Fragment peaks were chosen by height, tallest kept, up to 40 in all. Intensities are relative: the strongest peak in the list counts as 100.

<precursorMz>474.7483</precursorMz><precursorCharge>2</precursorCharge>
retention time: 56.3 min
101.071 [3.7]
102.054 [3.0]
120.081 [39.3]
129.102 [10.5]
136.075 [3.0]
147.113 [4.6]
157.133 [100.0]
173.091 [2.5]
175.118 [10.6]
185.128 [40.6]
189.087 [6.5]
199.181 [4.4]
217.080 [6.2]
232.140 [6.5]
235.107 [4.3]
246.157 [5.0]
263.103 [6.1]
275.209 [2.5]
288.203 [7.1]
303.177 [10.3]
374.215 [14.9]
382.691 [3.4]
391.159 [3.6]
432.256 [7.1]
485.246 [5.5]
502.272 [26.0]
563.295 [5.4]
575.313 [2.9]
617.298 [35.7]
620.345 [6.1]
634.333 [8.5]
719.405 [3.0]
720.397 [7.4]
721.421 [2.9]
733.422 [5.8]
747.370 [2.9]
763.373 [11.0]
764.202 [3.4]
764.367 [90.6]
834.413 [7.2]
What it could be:
  AIFDQAAGR - high
Calculated monoisotopic mass: 947.4825 Da
Precursor error: -0.5 ppm
Intensity explained: 76%
Peptide ends: one end was not made by the enzyme
Residues whose order the peaks leave open: A1-I2
Assignments:
101.071 [3.7] (imm(Q))
102.054 [3.0] (?)
120.081 [39.3] (imm(F))
129.102 [10.5] (?)
136.075 [3.0] (?)
147.113 [4.6] (?)
157.133 [100.0] (a2)
173.091 [2.5] (?)
175.118 [10.6] (y1)
185.128 [40.6] (b2)
189.087 [6.5] (?)
199.181 [4.4] (?)
217.080 [6.2] (?)
232.140 [6.5] (y2)
235.107 [4.3] (internal FD-CO)
246.157 [5.0] (?)
263.103 [6.1] (internal FD)
275.209 [2.5] (?)
288.203 [7.1] (?)
303.177 [10.3] (y3)
374.215 [14.9] (y4)
382.691 [3.4] (y7 2+)
391.159 [3.6] (internal FDQ)
432.256 [7.1] (?)
485.246 [5.5] (y5-NH3)
502.272 [26.0] (y5)
563.295 [5.4] (?)
575.313 [2.9] (?)
617.298 [35.7] (y6)
620.345 [6.1] (?)
634.333 [8.5] (?)
719.405 [3.0] (?)
720.397 [7.4] (?)
721.421 [2.9] (?)
733.422 [5.8] (?)
747.370 [2.9] (?)
763.373 [11.0] (?)
764.202 [3.4] (?)
764.367 [90.6] (y7)
834.413 [7.2] (?)

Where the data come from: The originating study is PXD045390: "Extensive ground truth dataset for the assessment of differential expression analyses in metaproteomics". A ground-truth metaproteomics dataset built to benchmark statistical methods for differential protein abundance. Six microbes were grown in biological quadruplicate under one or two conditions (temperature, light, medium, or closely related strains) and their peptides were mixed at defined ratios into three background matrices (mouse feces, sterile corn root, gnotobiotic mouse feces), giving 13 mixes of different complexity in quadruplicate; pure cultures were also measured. Protease for the digest: trypsin. Spectra from Orbitrap Exploris 480, fragmentation method HCD.